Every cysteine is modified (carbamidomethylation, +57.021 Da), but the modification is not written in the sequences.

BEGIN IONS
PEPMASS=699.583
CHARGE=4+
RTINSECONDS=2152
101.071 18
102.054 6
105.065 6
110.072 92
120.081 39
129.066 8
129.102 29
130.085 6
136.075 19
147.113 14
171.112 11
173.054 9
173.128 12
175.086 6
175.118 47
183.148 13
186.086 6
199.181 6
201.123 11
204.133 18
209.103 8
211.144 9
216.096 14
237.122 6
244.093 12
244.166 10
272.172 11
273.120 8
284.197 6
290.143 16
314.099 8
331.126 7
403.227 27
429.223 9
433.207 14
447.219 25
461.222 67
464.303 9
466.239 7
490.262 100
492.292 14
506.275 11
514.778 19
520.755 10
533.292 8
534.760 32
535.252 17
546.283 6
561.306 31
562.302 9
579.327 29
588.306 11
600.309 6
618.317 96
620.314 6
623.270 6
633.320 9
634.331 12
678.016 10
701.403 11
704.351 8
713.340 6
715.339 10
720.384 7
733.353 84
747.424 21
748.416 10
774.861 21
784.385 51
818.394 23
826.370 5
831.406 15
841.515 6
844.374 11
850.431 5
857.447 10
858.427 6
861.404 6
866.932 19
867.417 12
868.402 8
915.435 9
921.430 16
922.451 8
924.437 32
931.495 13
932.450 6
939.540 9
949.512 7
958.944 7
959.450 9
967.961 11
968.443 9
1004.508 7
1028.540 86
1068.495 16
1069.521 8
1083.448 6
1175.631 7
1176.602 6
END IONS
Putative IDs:
1) IGIAHSPAW(+15.99)FEAHDLADSQDGASIDR (confidence 0.55)
2) IGIAHSPAWFEAH(+15.99)DLADSQDGASIDR (confidence 0.15)
3) none of these (confidence 0.30)
Observed mass: 2794.303 Da
Assigned peaks, taking the likeliest candidate:
y1	175.118
y2	290.143
y3	403.227
y4	490.262
y5	561.306
y6	618.317
y7	733.353
y8	861.404
b2	171.112
b3	284.197
b5	492.292
b6	579.327
b8	747.424
b14++	774.861
b15++	831.406
b16++	866.932
b17++	924.437
b18++	967.961
y2-NH3	273.120
y4-NH3++	237.122
y6-H2O	600.309
y7-H2O	715.339
y8-NH3	844.374
b9-H2O	931.495
b9-H2O++	466.239
b17-H2O++	915.435
b18-H2O++	958.944
internal GA	129.066
internal DG	173.054
internal SI-CO	173.128
internal SI	201.123
internal AH	209.103
internal SQ	216.096
internal QD	244.093
internal DSQ	331.126
Imm-Q	101.071
Imm-E	102.054
Imm-H	110.072
Imm-F	120.081
b18-H2O++ isotope	959.450

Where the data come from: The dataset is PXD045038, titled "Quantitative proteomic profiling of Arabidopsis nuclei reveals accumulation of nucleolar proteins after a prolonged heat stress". The sample was prepared from Arabidopsis thaliana. Recorded for this sample: strain: Col-0; material: seedling nuclei; time: 15-day-old seedlings; medium: MS medium with 1% sucrose; extract: nuclear protein extract. Proteolysis was carried out with trypsin. Acquired on Q Exactive Plus.